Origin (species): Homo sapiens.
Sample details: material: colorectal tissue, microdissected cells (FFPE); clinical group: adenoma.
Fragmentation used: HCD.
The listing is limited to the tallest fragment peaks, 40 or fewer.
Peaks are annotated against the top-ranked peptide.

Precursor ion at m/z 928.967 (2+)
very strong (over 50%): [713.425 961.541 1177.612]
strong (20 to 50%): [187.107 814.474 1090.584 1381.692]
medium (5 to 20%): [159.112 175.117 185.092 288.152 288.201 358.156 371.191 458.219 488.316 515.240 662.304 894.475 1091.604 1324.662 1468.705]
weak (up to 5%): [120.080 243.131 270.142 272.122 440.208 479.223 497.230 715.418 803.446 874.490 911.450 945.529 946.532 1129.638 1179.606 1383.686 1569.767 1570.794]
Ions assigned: 175.117 = y(1) +R; 288.201 = y(2) +L; 488.316 = y(4) +SI; 713.425 = y(6) +PQ; 814.474 = y(7) +T; 961.541 = y(8) +F; 1090.584 = y(9) +E; 1177.612 = y(10) +S; 1381.692 = y(12) +GF; 1569.767 = y(14) +TS; 187.107 = b(2) +SV; 288.152 = b(3) +T; 270.142 = b(3)-H2O; 371.191 = b(4)-H2O; 458.219 = b(5)-H2O; 515.240 = b(6)-H2O; 662.304 = b(7)-H2O; 159.112 = a(2); 120.080 = immonium F
Best hit: SVTTSGFSEFTPQSILR, probability 0.99
Mods: none | Molecular formula: C82H129N21O28 | Monoisotopic mass: 1855.9316 Da | Share of listed intensity explained: 76% | Bonds covered: 11 of 16 | Protein's organism: Homo sapiens | Residues the ladder does not order: S1-V2, T4-S5, G6-F7, P12-Q13, S14-I15